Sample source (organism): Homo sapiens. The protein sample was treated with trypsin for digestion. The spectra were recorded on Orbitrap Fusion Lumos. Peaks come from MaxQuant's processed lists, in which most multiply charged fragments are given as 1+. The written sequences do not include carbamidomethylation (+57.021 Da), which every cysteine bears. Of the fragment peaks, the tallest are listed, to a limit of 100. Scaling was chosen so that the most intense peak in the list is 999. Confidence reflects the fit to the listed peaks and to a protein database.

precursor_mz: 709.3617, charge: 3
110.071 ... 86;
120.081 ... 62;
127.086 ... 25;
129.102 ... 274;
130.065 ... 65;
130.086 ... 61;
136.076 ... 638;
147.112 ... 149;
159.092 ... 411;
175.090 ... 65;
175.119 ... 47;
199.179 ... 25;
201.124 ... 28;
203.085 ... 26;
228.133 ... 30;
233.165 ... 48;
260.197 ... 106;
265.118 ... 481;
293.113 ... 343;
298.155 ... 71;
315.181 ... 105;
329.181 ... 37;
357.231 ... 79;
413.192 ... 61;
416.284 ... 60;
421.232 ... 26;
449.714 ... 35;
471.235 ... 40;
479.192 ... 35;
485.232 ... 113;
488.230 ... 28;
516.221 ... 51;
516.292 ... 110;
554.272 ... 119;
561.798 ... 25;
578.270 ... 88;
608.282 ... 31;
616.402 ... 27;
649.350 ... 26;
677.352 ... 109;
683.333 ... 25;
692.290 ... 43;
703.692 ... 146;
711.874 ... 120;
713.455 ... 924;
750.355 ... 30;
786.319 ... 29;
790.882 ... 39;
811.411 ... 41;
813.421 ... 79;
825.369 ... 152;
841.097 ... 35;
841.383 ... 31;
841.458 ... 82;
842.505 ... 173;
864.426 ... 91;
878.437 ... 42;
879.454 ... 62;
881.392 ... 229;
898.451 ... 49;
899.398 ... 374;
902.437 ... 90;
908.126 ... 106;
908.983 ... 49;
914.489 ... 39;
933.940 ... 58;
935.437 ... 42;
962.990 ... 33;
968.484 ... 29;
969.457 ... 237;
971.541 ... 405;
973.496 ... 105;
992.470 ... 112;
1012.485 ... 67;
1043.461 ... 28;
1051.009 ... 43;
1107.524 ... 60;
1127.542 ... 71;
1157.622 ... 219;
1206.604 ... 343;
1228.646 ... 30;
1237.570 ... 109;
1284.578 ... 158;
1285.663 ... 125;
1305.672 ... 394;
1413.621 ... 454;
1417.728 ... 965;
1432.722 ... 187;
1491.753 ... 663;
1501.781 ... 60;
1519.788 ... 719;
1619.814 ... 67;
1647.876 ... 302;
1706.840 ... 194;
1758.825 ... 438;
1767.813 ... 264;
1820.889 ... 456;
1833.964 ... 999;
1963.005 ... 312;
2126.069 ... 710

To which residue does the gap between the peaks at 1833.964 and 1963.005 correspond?
Here the gap is 129.041, a match for glutamate (E) with its residue mass of 129.043.

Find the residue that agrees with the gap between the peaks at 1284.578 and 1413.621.
Observed difference: 129.043. Matching residue: glutamate (E). Residue mass: 129.043.

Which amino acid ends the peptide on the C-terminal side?
K = lysine.

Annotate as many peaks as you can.
y16 = 1833.964, y7 = 713.455, y14 = 1519.788, precursor = 2126.069, imm(Y) = 136.076, a2 = 265.118, b11 = 1413.621, imm(W) = 159.092, y9 = 971.541, b2 = 293.113, y17 = 1963.005, y15 = 1647.876, y1-H2O = 129.102, b15 = 1767.813, b8 = 969.457, b7-NH3 = 881.392, y10 = 1157.622, y8 = 842.505, b10 = 1284.578, y1 = 147.112, precursor-NH3^3 = 703.692, y13^2 = 711.874, b8^2 = 485.232, y2 = 260.197, y17-NH3^2 = 973.496, int(WK) = 315.181, b9^2 = 578.270, imm(H) = 110.071, y7^2 = 357.231, y1-NH3 = 130.086, y4 = 416.284, y14-H2O = 1501.781, b16^2 = 933.940, b3 = 479.192, b7^2 = 449.714, y11 = 1228.646, int(SL) = 201.124, y6 = 616.402

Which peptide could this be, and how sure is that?
* YEWKPHGAWEEPSLGVLK | almost certain, 99%

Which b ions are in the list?
b2, b3, b7, b8, b9, b10, b11, b15 and b16.

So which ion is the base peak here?
The identity of the m/z 1833.964 peak is y16: the last 16 residues (WKPHGAWEEPSLGVLK), charge 1+.

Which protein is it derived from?
B-cell receptor CD22 (CD22, P20273), residues 454 to 471.